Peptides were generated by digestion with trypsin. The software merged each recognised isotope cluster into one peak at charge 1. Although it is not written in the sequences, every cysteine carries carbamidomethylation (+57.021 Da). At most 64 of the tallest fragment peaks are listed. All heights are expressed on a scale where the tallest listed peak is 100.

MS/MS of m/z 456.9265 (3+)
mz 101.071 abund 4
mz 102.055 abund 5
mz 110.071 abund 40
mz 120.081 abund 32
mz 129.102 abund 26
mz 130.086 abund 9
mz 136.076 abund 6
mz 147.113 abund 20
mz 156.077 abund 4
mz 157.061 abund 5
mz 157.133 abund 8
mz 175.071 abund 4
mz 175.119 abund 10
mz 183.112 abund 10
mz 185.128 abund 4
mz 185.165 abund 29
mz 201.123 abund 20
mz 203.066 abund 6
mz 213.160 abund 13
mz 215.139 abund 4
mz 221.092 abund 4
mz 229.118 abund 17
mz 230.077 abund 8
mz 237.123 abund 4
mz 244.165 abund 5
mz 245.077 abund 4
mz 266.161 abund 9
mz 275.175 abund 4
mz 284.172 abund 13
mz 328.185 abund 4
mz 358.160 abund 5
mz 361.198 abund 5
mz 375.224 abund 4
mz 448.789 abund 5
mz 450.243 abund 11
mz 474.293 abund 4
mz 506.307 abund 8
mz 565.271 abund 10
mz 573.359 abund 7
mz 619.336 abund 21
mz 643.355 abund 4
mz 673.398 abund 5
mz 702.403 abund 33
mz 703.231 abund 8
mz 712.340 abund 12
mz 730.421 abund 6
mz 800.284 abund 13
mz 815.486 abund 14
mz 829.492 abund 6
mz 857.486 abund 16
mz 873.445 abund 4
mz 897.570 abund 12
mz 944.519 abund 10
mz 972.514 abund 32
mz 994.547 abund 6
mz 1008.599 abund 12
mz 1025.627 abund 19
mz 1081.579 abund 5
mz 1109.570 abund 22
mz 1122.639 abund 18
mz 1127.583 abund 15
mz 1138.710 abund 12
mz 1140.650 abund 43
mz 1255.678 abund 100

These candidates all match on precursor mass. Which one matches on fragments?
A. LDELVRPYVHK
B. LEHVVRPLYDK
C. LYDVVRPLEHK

Answer: A, LDELVRPYVHK.

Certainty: very high
Fragment matches: 1255.678 is y10 | 1140.650 is y9 | 110.071 is H immonium | 129.102 is y1-H2O | 619.336 is y10-H2O 2+ | 147.113 is y1 | 201.123 is a2 | 1122.639 is y9-H2O | 229.118 is b2 | 284.172 is y2 | 266.161 is y2-H2O | 130.086 is y1-NH3 | 506.307 is y8 2+ | 136.076 is Y immonium | 358.160 is b3 | 102.055 is E immonium | 643.355 is y5